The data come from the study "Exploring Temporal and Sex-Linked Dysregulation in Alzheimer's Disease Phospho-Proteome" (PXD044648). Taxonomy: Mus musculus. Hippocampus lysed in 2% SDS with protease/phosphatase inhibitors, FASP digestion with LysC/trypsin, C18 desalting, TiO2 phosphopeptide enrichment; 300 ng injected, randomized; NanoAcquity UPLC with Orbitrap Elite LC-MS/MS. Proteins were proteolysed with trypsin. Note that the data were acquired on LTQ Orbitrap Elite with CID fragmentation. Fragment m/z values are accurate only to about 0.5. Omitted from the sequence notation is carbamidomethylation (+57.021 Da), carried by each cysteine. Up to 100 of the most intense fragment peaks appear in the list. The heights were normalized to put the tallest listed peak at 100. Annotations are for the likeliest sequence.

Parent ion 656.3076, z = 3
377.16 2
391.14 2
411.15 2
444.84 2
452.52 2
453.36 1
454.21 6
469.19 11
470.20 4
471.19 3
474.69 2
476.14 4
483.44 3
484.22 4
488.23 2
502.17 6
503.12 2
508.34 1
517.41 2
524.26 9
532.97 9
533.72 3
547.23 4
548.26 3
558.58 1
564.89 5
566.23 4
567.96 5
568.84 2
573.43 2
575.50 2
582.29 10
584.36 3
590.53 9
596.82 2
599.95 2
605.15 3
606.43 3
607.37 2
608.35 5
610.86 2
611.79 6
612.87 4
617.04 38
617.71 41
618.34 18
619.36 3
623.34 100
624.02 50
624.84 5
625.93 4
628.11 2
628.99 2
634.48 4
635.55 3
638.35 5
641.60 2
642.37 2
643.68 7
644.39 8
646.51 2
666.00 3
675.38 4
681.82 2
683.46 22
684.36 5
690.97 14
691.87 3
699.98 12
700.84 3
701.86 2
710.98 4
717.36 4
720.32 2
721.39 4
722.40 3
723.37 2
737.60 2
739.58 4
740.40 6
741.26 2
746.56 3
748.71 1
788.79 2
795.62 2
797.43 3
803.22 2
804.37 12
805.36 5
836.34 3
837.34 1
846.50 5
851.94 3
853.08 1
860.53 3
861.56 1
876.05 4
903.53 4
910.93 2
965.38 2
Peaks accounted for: 532.97: b9 2+, 547.23: y5, 582.29: b10 2+, 617.04: b11-H2O 2+, 618.34: y6, 619.36: y6 isotope, 623.34: precursor-H3PO4 3+, 717.36: y7, 804.37: y8, 805.36: y8 isotope, 903.53: y9
Rank 1: SEDRPSS[+79.9663]PQVSVAAVETK
ID confidence: 0.50
Could also be: SEDRPS[+79.9663]SPQVSVAAVETK, 0.45; S[+79.9663]EDRPSSPQVSVAAVETK, 0.05
Same sequence; the site is what is uncertain.